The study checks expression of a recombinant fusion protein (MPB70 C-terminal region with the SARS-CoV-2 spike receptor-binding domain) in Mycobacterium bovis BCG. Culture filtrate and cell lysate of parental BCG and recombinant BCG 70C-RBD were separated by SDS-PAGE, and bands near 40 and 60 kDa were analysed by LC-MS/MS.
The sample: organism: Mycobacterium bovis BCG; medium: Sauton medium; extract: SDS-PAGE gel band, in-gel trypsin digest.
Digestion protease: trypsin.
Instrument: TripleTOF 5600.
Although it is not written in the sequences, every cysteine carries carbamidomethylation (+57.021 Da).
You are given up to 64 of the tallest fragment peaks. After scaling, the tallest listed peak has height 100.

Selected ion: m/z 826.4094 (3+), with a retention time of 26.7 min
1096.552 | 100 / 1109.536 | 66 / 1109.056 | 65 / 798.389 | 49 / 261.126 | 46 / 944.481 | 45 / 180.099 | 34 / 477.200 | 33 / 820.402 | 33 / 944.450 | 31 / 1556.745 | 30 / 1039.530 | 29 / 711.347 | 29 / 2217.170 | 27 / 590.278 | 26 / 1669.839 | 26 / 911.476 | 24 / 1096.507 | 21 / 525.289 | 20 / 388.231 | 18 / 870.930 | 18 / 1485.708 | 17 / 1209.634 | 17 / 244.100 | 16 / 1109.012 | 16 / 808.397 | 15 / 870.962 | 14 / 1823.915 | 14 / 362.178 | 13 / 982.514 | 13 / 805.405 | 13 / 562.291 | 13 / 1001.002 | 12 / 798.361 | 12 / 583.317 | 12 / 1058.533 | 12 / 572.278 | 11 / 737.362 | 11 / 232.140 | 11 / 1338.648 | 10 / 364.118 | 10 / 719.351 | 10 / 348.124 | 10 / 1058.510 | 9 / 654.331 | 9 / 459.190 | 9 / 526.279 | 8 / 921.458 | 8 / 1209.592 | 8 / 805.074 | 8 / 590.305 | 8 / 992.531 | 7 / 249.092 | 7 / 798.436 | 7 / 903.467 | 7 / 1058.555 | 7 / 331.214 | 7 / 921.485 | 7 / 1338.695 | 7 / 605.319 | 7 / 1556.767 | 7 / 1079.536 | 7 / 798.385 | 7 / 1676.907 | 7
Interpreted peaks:
- y2 +GR, 232.140
- y3 +V, 331.214
- y4 +G, 388.231
- y5 +H, 525.289
- y6 +E, 654.331
- y7 +G, 711.347
- y8 +S, 798.385
- y9 +I, 911.476
- y10 +A, 982.514
- y11 +G, 1039.530
- y12 +G, 1096.552
- y13 +L, 1209.634
- y13 2+, 605.319
- y14 +E, 1338.695
- y15 +M[Oxidation], 1485.708
- y16 +A, 1556.745
- y17 +L, 1669.839
- y18 2+ +A, 870.930
- y19 2+ +F, 944.481
- y20 2+ +I, 1001.002
- y21 2+ +D, 1058.533
- y22 2+ +T, 1109.056
- b2 +LM[Oxidation], 261.126
- b3 +T, 362.178
- b4 +D, 477.200
- b5 +I, 590.278
- b6 +F, 737.362
- b7 +A, 808.397
- b8 +L, 921.485
- b9 +A, 992.531
- b18, 1823.915
- y12-NH3, 1079.536
- b4-H2O, 459.190
- b5-H2O, 572.278
- b6-H2O, 719.351
- b8-H2O, 903.467
- a5, 562.291
- p-CH4SO 3+, 805.074
- p-H2O 3+, 820.402
- int. M[Oxidation]T, 249.092
- int. AM[Oxidation]E, 348.124
- int. M[Oxidation]TD, 364.118
- p-CH4SO 3+ isotope, 805.405
Peptide: LM[Oxidation]TDIFALAM[Oxidation]ELGGAISGEHGVGR
Certainty: very high
Molecular formula: C106H173N29O35S2
Precursor mass error: -1.1 ppm
Explained intensity: 69%
Bonds covered: 21 of 23
Stretches of unproven order: L1-M2, G23-R24